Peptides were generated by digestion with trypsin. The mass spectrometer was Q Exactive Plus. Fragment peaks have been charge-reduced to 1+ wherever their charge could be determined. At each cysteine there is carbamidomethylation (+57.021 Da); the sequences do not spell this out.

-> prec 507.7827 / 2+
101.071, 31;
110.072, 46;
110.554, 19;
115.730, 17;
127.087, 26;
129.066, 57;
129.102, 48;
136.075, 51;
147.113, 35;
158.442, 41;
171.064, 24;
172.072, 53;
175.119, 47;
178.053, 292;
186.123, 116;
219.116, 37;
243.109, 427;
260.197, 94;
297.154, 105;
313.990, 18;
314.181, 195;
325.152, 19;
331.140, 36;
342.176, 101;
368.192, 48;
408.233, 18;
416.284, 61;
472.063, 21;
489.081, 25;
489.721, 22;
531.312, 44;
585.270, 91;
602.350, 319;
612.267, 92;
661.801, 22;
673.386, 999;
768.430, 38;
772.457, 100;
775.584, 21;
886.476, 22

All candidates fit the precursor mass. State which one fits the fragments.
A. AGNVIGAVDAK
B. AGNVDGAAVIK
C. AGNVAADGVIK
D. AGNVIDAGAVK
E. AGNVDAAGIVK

Select C (AGNVAADGVIK).

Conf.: 0.99
Matched peaks: 101.07 a2, 129.07 b2, 129.10 y1-H2O, 147.11 y1, 172.07 internal-GN, 243.11 b3, 260.20 y2, 314.18 a4, 325.15 b4-NH3, 342.18 b4, 416.28 y4, 531.31 y5, 602.35 y6, 673.39 y7, 772.46 y8